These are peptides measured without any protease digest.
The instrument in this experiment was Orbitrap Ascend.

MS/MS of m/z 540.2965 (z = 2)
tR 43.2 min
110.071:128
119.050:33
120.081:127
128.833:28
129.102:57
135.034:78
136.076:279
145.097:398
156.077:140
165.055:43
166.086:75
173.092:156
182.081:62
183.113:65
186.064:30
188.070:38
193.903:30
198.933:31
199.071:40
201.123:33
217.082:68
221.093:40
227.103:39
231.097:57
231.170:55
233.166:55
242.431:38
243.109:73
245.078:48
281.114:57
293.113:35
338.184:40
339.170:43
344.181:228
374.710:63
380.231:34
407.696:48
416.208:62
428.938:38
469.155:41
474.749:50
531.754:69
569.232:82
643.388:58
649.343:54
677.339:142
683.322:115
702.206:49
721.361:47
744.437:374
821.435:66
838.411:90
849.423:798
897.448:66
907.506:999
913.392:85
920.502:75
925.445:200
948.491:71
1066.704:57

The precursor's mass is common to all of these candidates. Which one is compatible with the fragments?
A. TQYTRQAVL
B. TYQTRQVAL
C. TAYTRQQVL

Option C, TAYTRQQVL.

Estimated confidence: 99%
What each peak is: y2 = 231.17 | y5 = 643.39 | y6 = 744.44 | y7 = 907.51 | b2 = 173.09 | b6 = 721.36 | b7 = 849.42 | b8 = 948.49 | b8^2+ = 474.75 | b7-H2O^2+ = 416.21 | a2 = 145.10 | a8 = 920.50 | imm Y = 136.08